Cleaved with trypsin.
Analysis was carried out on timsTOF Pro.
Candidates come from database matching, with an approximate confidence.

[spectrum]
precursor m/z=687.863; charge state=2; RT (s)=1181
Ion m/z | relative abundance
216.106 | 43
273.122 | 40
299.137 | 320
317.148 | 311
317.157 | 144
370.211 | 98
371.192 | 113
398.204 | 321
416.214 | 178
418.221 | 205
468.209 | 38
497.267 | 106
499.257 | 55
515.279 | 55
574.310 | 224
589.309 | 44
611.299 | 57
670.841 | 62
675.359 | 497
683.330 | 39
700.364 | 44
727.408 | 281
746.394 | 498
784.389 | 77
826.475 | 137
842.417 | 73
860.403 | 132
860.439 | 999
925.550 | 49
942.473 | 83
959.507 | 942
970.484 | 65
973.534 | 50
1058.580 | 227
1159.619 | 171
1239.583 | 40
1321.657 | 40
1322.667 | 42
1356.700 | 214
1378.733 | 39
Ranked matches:
1. TNTVVNATGVWGR | very high
Mods: none | Chemical formula: C59H95N19O19 | Matched intensity: 74% | Bonds covered: 8 of 12 | Precursor neutral mass: 1373.711 Da
Assignments: 299.137 [b(3)-H2O] | 317.148 [b(3)] | 398.204 [b(4)-H2O] | 416.214 [b(4)] | 418.221 [y(3)] | 497.267 [b(5)-H2O] | 515.279 [b(5)] | 574.310 [y(5)] | 675.359 [y(6)] | 683.330 [b(7)-NH3] | 700.364 [b(7)] | 746.394 [y(7)] | 784.389 [b(8)-NH3] | 860.439 [y(8)] | 942.473 [y(9)-NH3] | 959.507 [y(9)] | 1058.580 [y(10)] | 1159.619 [y(11)]